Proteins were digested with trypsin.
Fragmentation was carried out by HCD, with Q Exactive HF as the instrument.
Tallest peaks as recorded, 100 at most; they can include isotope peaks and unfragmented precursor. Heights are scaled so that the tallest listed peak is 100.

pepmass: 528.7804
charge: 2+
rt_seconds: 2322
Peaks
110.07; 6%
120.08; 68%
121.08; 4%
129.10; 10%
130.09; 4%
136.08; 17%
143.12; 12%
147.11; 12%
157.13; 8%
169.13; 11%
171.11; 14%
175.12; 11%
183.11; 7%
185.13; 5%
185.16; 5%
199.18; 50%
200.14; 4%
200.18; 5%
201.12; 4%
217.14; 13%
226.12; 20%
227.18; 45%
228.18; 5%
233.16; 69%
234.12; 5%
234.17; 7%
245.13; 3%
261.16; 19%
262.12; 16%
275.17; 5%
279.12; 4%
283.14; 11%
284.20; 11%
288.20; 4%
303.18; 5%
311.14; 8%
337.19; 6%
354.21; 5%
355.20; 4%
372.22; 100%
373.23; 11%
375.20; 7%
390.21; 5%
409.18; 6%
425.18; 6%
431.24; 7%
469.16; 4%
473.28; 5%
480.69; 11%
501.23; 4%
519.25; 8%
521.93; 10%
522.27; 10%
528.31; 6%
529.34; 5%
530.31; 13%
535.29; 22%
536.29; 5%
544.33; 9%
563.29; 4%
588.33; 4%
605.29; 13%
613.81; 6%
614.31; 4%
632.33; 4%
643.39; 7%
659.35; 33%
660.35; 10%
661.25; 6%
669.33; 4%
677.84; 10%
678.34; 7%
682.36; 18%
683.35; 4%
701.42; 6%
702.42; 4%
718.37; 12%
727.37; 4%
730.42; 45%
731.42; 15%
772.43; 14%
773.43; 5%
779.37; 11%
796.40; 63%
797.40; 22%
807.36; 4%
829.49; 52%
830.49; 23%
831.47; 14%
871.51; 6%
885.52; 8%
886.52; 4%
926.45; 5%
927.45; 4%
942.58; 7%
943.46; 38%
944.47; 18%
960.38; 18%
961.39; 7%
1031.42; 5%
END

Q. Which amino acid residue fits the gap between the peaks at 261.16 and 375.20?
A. The gap comes to 114.04. The residue that fits is asparagine (N), residue mass 114.04.

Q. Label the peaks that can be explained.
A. 120.08 [immonium F], 121.08 [immonium F 13C], 129.10 [y1-H2O], 130.09 [y1-NH3], 136.08 [immonium Y], 147.11 [y1], 233.16 [a2], 234.17 [a2 13C], 261.16 [b2], 275.17 [y2], 354.21 [y3-H2O], 355.20 [y3-NH3], 372.22 [y3], 373.23 [y3 13C], 375.20 [b3], 409.18 [internal FNF], 425.18 [internal NFY], 522.27 [b4], 535.29 [y4], 536.29 [y4 13C], 682.36 [y5], 683.35 [y5 13C], 779.37 [y6-NH3], 796.40 [y6], 797.40 [y6 13C], 926.45 [y7-NH3], 927.45 [y7-NH3 13C], 943.46 [y7], 944.47 [y7 13C]

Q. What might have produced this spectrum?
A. IFNFYPQK (confidence 0.99)
Probably co-isolated: ILVSLVQGAR (2+, m/z 528.33): 175.12 [y1], 227.18 [b2], 303.18 [y3], 431.24 [y4], 530.31 [y5], 643.39 [y6], 730.42 [y7], 829.49 [y8], 942.58 [y9]